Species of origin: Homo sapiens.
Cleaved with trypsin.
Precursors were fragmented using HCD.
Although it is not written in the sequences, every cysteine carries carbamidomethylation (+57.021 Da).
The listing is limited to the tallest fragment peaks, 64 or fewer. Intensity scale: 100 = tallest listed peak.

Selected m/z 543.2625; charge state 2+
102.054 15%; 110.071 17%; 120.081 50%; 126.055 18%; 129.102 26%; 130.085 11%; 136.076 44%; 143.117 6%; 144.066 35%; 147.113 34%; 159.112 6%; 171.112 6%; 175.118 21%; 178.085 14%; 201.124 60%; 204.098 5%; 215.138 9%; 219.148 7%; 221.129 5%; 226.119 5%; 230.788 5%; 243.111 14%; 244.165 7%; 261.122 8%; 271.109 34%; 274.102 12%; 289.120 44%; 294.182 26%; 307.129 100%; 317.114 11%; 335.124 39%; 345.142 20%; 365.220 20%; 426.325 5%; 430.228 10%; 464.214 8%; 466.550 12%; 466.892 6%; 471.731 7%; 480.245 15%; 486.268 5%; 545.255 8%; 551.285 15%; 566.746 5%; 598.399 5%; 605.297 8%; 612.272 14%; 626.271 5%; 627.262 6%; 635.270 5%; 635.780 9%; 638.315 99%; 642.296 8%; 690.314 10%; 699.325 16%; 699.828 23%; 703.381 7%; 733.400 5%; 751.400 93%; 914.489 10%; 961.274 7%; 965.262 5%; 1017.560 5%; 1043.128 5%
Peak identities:
mz,ion
147.11,y1
294.18,y2
365.22,y3
480.25,y4
551.29,y5
638.32,y6
751.40,y7
335.12,b2
129.10,y1-H2O
130.09,y1-NH3
317.11,b2-H2O
144.07,a1
307.13,a2
201.12,LS internal
274.10,SAD internal
345.14,SADA internal
102.05,imm(E)
120.08,imm(F)
136.08,imm(Y)
Match: (ac)-EYLSADAFK (very high, 99%)
Modified residues: acetylation on the N-terminus; Formula: C50H72N10O17; Monoisotopic mass: 1084.5077 Da; Precursor error: +2.5 ppm; Bond coverage: 7 of 8; Source protein: Endoplasmic reticulum aminopeptidase 1 (ERAP1, Q9NZ08); Species: Homo sapiens; Neutral mass: 1084.510 Da